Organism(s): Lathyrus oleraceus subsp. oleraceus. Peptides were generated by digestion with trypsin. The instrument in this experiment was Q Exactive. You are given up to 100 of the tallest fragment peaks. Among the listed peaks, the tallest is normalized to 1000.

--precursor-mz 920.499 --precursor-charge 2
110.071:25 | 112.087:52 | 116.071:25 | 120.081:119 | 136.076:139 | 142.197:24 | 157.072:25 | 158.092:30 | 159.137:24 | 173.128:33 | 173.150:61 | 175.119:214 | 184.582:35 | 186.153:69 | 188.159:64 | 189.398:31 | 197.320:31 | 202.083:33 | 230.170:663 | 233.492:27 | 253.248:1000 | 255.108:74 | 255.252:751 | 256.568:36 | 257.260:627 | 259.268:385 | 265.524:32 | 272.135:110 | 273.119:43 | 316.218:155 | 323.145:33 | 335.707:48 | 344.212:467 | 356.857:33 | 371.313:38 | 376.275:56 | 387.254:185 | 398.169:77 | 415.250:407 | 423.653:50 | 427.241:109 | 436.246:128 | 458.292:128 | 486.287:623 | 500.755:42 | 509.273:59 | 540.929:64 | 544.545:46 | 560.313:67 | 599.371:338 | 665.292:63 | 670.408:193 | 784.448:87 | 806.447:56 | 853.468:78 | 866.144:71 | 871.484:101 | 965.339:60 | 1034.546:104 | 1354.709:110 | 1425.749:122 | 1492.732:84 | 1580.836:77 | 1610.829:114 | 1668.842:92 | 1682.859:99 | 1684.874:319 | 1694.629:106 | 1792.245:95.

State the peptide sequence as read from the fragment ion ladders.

Neutral mass 1838.983 Da (precursor m/z 920.499, 2+).

For the y series, read from the C-terminus and start from water plus a proton (19.018):
y1 175.119: +156.101 = R
y? 560.313: +385.194 = residues not identified by this step
y? 806.447: +246.134 = a gap that could be F + V
y? 1354.709: +548.262 = residues not identified by this step
y? 1425.749: +71.040 = A
Final y -> MH+: 414.24 = a gap that could be A + N, or G + Q, after taking off the terminal +229.16

b ladder as read from the N-terminus, with a proton (1.007) as the base:
b1 344.212: +343.205 = N with the terminal +229.16
b2 415.250: +71.038 = A
b3 486.287: +71.037 = A
b4 599.371: +113.084 = L/I
b5 670.408: +71.037 = A
b6 784.448: +114.040 = N
b7 871.484: +87.036 = S
b8 1034.546: +163.062 = Y

Sequence with mass gaps: (+229.16)-NAALANSY[246.134][385.194]R. Any L could be I.

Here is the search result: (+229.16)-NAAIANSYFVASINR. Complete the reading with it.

246.134 = FV (calculated 246.137)
385.194 = ASIN (calculated 385.196)
The whole peptide comes to 1838.984 Da, against 1838.983 measured.

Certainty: 0.99
Peak identities:
  112.09 R-NH3 immonium
  120.08 F immonium
  136.08 Y immonium
  158.09 y(1)-NH3
  175.12 y(1)
  230.17 tag ion
  255.11 int(ANS-H2O)
  272.14 y(2)-NH3
  273.12 int(ANS)
  316.22 a(1)
  344.21 b(1)
  387.25 a(2)
  398.17 int(SYF)
  415.25 b(2)
  458.29 a(3)
  486.29 b(3)
  560.31 y(5)
  599.37 b(4)
  670.41 b(5)
  784.45 b(6)
  806.45 y(7)
  853.47 b(7)-H2O
  871.48 b(7)
  1034.55 b(8)
  1354.71 y(12)
  1425.75 y(13)